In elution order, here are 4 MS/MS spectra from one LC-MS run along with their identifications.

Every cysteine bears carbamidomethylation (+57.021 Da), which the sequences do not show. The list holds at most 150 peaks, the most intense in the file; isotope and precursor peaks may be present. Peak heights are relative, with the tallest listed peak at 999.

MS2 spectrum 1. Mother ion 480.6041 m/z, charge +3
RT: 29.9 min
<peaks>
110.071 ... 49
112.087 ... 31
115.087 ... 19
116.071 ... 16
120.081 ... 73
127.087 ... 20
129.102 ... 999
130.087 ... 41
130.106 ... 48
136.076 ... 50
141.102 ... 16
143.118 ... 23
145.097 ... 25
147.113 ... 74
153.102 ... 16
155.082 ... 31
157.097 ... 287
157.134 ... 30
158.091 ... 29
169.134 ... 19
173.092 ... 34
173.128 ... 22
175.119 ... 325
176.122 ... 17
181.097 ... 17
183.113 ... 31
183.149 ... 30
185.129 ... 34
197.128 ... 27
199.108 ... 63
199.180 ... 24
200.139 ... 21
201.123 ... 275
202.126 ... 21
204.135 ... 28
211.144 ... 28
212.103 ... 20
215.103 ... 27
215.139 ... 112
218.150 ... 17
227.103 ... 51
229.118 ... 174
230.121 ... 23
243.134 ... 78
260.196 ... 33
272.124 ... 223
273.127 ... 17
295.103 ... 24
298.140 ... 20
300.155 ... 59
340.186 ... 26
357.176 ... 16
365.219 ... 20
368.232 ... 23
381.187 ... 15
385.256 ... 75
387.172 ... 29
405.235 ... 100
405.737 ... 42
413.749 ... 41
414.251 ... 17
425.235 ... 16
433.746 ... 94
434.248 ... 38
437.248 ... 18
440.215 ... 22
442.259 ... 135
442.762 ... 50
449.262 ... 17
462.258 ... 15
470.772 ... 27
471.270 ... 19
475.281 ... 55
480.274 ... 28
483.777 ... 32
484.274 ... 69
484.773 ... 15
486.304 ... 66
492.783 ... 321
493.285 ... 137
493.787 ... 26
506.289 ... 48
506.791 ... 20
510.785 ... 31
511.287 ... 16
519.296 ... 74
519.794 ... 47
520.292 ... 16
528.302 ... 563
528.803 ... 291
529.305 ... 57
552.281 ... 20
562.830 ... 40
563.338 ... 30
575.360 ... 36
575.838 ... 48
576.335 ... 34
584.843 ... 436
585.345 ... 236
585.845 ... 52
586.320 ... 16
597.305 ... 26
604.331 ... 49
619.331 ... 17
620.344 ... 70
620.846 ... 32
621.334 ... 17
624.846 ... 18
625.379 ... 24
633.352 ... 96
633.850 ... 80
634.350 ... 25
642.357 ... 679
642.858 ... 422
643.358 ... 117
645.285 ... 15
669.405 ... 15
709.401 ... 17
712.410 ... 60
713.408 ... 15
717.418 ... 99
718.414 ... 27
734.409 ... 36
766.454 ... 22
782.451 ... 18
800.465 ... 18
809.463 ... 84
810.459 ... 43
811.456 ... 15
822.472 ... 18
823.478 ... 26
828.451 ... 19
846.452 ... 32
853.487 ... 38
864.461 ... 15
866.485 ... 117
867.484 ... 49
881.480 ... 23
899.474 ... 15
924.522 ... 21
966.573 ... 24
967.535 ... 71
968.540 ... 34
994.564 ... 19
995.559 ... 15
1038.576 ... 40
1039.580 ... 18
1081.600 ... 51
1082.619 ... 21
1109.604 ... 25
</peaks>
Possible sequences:
1. GVDLATGPSRTPLR	99%
Observed mass: 1438.790 Da
What each peak is: {"112.09": "Imm-R-17", "127.09": "internal GP-28", "129.10": "a_2", "130.11": "a_2+i", "145.10": "internal AT-28", "155.08": "internal GP", "157.10": "b_2", "157.13": "internal LA-28", "158.09": "y_1-17", "173.09": "internal AT", "175.12": "y_1", "176.12": "y_1+i", "181.10": "internal TP-18", "183.15": "internal PL-28", "185.13": "internal LA", "199.11": "internal TP", "201.12": "internal DL-28", "202.13": "internal DL-28+i", "211.14": "internal PL", "215.10": "internal VD", "229.12": "internal DL", "230.12": "internal DL+i", "272.12": "b_3", "273.13": "b_3+i", "300.16": "internal DLA", "365.22": "y_6^2", "368.23": "y_3-17", "385.26": "y_3", "405.24": "y_7-17^2", "405.74": "y_7-17^2+i", "413.75": "y_7^2", "414.25": "y_7^2+i", "433.75": "y_8-17^2", "434.25": "y_8-17^2+i", "442.26": "y_8^2", "442.76": "y_8^2+i", "483.78": "y_9-18^2", "484.27": "y_9-17^2", "484.77": "y_9-17^2+i", "486.30": "y_4", "492.78": "y_9^2", "493.29": "y_9^2+i", "493.79": "y_9^2+2i", "519.30": "y_10-18^2", "519.79": "y_10-18^2+i", "520.29": "y_10-18^2+2i", "528.30": "y_10^2", "528.80": "y_10^2+i", "529.31": "y_10^2+2i", "575.84": "y_11-18^2", "576.34": "y_11-18^2+i", "584.84": "y_11^2", "585.35": "y_11^2+i", "585.85": "y_11^2+2i", "625.38": "y_5-17", "633.35": "b_13^2", "633.85": "b_13^2+i", "634.35": "b_13^2+2i", "642.36": "y_12^2", "642.86": "y_12^2+i", "643.36": "y_12^2+2i", "712.41": "y_6-17", "713.41": "y_6-17+i", "809.46": "y_7-17", "866.49": "y_8-17", "867.48": "y_8-17+i", "967.54": "y_9-17", "968.54": "y_9-17+i", "1038.58": "y_10-17", "1039.58": "y_10-17+i"}

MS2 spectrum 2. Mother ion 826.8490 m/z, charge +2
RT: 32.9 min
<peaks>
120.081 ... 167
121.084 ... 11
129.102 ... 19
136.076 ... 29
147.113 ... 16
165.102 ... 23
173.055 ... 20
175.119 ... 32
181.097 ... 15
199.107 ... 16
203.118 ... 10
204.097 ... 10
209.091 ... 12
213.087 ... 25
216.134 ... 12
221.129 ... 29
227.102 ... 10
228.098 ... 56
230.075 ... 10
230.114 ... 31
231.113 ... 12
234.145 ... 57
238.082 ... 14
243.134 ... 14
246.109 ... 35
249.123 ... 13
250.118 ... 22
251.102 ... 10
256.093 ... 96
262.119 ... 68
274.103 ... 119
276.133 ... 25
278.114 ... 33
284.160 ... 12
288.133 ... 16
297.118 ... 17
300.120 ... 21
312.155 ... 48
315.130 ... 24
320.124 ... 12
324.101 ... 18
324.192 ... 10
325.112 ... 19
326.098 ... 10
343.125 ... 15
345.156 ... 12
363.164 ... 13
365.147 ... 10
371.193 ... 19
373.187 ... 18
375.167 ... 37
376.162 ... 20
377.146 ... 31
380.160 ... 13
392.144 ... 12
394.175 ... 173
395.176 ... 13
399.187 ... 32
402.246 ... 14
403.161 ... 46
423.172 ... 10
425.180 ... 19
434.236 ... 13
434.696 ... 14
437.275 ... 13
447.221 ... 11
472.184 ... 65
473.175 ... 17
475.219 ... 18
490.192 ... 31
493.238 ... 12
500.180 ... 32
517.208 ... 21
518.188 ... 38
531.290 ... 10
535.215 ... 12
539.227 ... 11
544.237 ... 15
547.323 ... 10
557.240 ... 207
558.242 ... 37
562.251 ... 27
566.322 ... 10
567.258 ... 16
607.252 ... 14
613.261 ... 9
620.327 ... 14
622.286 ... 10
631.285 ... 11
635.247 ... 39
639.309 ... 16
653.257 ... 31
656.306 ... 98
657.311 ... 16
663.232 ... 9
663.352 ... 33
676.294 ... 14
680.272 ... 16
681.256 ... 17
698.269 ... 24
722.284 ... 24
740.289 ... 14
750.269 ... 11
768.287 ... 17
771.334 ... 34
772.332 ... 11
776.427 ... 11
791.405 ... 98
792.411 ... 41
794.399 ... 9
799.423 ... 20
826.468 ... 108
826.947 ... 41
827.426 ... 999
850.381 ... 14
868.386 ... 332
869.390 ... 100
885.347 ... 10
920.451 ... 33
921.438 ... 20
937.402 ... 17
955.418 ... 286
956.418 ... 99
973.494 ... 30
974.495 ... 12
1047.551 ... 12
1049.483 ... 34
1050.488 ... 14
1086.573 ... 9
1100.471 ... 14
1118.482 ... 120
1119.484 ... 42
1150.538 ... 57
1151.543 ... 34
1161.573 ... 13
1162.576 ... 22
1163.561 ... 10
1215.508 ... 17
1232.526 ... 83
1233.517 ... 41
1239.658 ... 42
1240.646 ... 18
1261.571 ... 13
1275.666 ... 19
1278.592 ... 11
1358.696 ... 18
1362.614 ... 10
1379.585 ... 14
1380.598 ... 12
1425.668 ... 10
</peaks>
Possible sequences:
1. DGTFNYSPDVYCSK	99%
Observed mass: 1651.683 Da
What each peak is: {"120.08": "Imm-F", "121.08": "Imm-F+i", "129.10": "y_1-18", "136.08": "Imm-Y", "147.11": "y_1", "173.06": "b_2", "213.09": "internal PD", "216.13": "y_2-18", "221.13": "internal TF-28", "231.11": "internal TF-18", "234.15": "y_2", "246.11": "a_3", "249.12": "internal TF", "250.12": "internal NY-28", "251.10": "internal YS", "256.09": "b_3-18", "262.12": "internal FN", "274.10": "b_3", "278.11": "internal NY", "300.12": "internal SPD", "312.16": "internal PDV", "324.10": "internal YC", "345.16": "internal TFN-18", "363.16": "internal TFN", "365.15": "internal NYS", "376.16": "y_3-18", "377.15": "y_3-17", "394.18": "y_3", "395.18": "y_3+i", "399.19": "internal SPDV", "403.16": "b_4-18", "423.17": "internal VYC", "425.18": "internal FNY", "434.70": "y_7^2", "475.22": "internal PDVY", "517.21": "b_5-18", "518.19": "b_5-17", "535.22": "b_5", "539.23": "y_4-18", "557.24": "y_4", "558.24": "y_4+i", "635.25": "internal PDVYC", "656.31": "y_5", "657.31": "y_5+i", "680.27": "b_6-18", "681.26": "b_6-17", "722.28": "internal PDVYCS", "768.29": "b_7-17", "771.33": "y_6", "772.33": "y_6+i", "850.38": "y_7-18", "868.39": "y_7", "869.39": "y_7+i", "937.40": "y_8-18", "955.42": "y_8", "956.42": "y_8+i", "1100.47": "y_9-18", "1118.48": "y_9", "1119.48": "y_9+i", "1215.51": "y_10-17", "1232.53": "y_10", "1379.59": "y_11", "1380.60": "y_11+i"}

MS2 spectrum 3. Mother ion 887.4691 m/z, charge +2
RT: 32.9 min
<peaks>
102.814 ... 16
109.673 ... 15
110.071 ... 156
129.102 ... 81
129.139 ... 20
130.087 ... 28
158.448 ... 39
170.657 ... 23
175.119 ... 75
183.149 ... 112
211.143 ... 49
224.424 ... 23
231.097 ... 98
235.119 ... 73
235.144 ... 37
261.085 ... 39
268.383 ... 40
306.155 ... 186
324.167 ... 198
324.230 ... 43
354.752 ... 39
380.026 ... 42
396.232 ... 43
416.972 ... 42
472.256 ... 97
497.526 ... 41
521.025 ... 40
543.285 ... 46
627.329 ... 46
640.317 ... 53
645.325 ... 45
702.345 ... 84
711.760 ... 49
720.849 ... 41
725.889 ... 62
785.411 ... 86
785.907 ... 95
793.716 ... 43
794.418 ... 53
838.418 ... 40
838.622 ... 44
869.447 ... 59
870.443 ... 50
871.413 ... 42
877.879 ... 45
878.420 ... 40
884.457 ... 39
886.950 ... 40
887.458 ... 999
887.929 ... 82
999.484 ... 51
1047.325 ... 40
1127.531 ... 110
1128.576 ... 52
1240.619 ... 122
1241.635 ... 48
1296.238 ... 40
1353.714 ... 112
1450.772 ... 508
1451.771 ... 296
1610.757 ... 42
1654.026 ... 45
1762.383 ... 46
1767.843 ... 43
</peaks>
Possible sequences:
1. VSHPLLQQQYELYR	99%
Observed mass: 1772.924 Da
What each peak is: {"110.07": "Imm-H", "175.12": "y_1", "183.15": "internal PL-28", "211.14": "internal PL", "235.12": "internal HP", "306.16": "b_3-18", "324.17": "b_3", "324.23": "internal PLL", "725.89": "y_11^2", "785.41": "y_12-18^2", "785.91": "y_12-17^2", "794.42": "y_12^2", "999.48": "y_7", "1240.62": "y_9", "1353.71": "y_10", "1450.77": "y_11", "1451.77": "y_11+i"}

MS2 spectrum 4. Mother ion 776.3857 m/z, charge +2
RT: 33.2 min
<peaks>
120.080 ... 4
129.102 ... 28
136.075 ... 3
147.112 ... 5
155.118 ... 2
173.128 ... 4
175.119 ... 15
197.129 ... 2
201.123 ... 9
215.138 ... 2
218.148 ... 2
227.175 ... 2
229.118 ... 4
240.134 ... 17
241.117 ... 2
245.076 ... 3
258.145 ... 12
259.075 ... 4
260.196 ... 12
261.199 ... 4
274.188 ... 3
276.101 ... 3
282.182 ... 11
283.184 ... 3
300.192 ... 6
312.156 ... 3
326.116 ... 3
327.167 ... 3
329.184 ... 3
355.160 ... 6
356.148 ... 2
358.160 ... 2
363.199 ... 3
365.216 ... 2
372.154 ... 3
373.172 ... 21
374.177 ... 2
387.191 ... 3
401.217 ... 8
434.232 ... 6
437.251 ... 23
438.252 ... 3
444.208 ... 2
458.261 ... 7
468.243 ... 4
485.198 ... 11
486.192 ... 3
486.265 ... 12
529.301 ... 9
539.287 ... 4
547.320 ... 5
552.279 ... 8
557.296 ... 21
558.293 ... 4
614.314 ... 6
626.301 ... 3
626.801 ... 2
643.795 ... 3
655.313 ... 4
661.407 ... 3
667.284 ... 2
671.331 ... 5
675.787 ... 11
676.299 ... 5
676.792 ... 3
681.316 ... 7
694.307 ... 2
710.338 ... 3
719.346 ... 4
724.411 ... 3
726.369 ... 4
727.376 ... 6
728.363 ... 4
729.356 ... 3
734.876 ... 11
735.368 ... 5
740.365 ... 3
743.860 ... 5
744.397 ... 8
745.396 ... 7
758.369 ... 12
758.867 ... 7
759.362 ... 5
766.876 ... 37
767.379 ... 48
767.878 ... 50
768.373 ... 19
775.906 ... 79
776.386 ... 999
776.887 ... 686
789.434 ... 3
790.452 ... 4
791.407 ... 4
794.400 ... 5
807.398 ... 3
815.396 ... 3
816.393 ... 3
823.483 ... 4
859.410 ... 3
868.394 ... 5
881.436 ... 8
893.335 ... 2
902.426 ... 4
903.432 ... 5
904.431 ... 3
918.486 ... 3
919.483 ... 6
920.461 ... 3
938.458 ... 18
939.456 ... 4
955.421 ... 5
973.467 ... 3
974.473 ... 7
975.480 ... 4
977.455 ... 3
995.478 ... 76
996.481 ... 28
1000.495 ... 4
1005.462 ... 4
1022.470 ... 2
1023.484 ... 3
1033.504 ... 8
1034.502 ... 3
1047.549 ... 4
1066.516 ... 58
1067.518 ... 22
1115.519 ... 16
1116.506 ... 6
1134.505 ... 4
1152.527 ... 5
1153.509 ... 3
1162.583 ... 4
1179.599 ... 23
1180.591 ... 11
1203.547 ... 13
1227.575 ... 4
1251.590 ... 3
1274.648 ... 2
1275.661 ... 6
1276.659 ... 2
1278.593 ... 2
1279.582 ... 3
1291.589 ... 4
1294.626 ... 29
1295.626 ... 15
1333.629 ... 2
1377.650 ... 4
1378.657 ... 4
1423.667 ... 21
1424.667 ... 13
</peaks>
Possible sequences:
1. KEDLAGGSLEDYVR	99%
Observed mass: 1550.757 Da
What each peak is: {"136.08": "Imm-Y", "173.13": "internal SL-28", "175.12": "y_1", "201.12": "internal SL", "229.12": "internal DL", "240.13": "b_2-18", "241.12": "b_2-17", "245.08": "internal ED", "258.15": "b_2", "274.19": "y_2", "327.17": "b_7-18^2", "355.16": "b_3-18", "356.15": "b_3-17", "358.16": "internal EDL", "373.17": "b_3", "374.18": "b_3+i", "437.25": "y_3", "438.25": "y_3+i", "468.24": "b_4-18", "529.30": "a_5", "539.29": "b_5-18", "552.28": "y_4", "557.30": "b_5", "614.31": "b_6", "671.33": "b_7", "681.32": "y_5", "758.37": "b_8", "767.38": "precursor-18^2", "767.88": "precursor-17^2", "768.37": "precursor-17^2+i", "776.39": "precursor^2", "776.89": "precursor^2+i", "794.40": "y_6", "881.44": "y_7", "938.46": "y_8", "939.46": "y_8+i", "995.48": "y_9", "996.48": "y_9+i", "1000.50": "b_10", "1066.52": "y_10", "1067.52": "y_10+i", "1115.52": "b_11", "1162.58": "y_11-17", "1179.60": "y_11", "1278.59": "b_12", "1294.63": "y_12", "1295.63": "y_12+i", "1377.65": "b_13", "1378.66": "b_13+i", "1423.67": "y_13", "1424.67": "y_13+i"}

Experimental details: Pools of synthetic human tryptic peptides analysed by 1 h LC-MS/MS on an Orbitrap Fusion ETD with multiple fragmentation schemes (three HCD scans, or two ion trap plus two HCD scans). Sample conditions: run type: standard. Method used for fragmentation: HCD. These are synthetic peptides, not a digest.